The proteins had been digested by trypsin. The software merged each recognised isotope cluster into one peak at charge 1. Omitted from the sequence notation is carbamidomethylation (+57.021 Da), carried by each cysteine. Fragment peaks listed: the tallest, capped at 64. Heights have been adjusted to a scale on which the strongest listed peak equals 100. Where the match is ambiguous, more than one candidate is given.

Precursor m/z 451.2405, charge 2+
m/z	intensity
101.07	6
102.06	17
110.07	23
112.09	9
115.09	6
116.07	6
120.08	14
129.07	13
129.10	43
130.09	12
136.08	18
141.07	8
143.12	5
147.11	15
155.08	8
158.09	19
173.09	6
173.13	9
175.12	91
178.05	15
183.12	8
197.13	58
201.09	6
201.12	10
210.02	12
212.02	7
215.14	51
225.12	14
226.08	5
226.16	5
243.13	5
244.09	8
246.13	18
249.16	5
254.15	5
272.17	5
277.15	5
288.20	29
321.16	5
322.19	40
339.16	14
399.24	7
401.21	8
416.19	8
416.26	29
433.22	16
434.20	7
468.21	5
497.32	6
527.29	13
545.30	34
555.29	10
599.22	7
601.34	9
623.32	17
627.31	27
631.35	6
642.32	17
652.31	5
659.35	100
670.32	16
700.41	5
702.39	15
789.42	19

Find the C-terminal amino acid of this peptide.
Arginine, symbol R.

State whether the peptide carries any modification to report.
No modifications to list.

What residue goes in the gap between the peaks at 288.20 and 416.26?
Gap: 128.06 | Match: glutamine (Q) | Residue mass: 128.06

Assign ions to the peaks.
{"imm(Q)": 101.07, "a1+": 102.06, "imm(R-NH3)": 112.09, "y1-NH3+": 158.09, "y1+": 175.12, "a2+": 215.14, "b2-H2O+": 225.12, "int NE-H2O": 226.08, "b2+": 243.13, "int NE": 244.09, "y2+": 288.20, "b3-H2O+": 339.16, "y3-NH3+": 399.24, "y3+": 416.26, "b4-H2O+": 468.21, "y4-H2O+": 527.29, "y4+": 545.30, "y5-NH3+": 642.32, "y5+": 659.35}

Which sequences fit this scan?
ELNEQLR (confident, 99%)

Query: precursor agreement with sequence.
Using the theoretical m/z of 451.2405, one obtains an error of -0.1 ppm.

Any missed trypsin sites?
It has none.

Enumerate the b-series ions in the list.
b2.